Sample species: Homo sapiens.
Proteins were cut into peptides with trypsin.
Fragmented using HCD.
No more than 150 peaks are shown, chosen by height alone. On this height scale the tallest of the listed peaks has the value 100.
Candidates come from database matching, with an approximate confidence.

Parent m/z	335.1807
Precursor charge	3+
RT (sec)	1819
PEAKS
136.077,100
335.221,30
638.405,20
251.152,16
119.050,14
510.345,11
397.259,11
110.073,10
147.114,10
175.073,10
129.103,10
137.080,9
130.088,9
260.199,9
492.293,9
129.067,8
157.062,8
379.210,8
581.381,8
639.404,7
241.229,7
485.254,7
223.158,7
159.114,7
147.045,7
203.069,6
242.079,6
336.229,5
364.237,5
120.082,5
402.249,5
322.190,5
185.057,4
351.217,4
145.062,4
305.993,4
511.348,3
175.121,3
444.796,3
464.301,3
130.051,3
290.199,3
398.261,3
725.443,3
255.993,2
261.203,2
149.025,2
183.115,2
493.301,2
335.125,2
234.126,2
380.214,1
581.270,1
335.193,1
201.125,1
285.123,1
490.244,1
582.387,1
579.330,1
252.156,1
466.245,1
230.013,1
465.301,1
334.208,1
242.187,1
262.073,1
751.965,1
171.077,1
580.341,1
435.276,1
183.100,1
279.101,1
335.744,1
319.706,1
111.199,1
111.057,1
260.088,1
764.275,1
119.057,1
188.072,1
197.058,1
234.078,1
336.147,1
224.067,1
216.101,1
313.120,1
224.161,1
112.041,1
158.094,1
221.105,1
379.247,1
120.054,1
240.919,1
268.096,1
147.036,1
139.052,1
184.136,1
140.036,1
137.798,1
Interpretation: YN[Deamidated]SGALHIK
ID confidence: near certain
Modified residues: deamidation on N2
Formula: C45H70N12O14
Theoretical neutral mass: 1002.5134 Da
Precursor mass error: +6.8 ppm
Intensity explained: 65%
Cleavages seen: 7 of 8
Protein match: Tyrosyl-DNA phosphodiesterase 1 (TDP1, Q9NUW8)
Fragment annotation:
| m/z | ion |
|---|---|
| 110.07 | imm H |
| 129.07 | GA internal |
| 129.10 | y1-H2O |
| 130.09 | y1-NH3 |
| 136.08 | imm Y |
| 137.08 | imm Y isotope |
| 145.06 | SG internal |
| 147.11 | y1 |
| 175.07 | N[Deamidated]S-CO internal |
| 185.06 | N[Deamidated]S-H2O internal |
| 203.07 | N[Deamidated]S internal |
| 216.10 | SGA internal |
| 223.16 | LH-CO internal |
| 224.16 | LH-CO internal isotope |
| 242.08 | N[Deamidated]SG-H2O internal |
| 242.19 | y2-H2O |
| 251.15 | LH internal |
| 252.16 | LH internal isotope |
| 260.09 | N[Deamidated]SG internal |
| 260.20 | y2 |
| 261.20 | y2 isotope |
| 262.07 | b2-NH3 |
| 279.10 | b2 |
| 319.71 | y6(2+) |
| 322.19 | ALH internal |
| 364.24 | LHI internal |
| 379.21 | GALH internal |
| 379.25 | y3-H2O |
| 380.21 | GALH internal isotope |
| 397.26 | y3 |
| 398.26 | y3 isotope |
| 435.28 | ALHI internal |
| 510.35 | y4 |
| 511.35 | y4 isotope |
| 581.38 | y5 |
| 582.39 | y5 isotope |
| 638.41 | y6 |
| 639.40 | y6 isotope |
| 725.44 | y7 |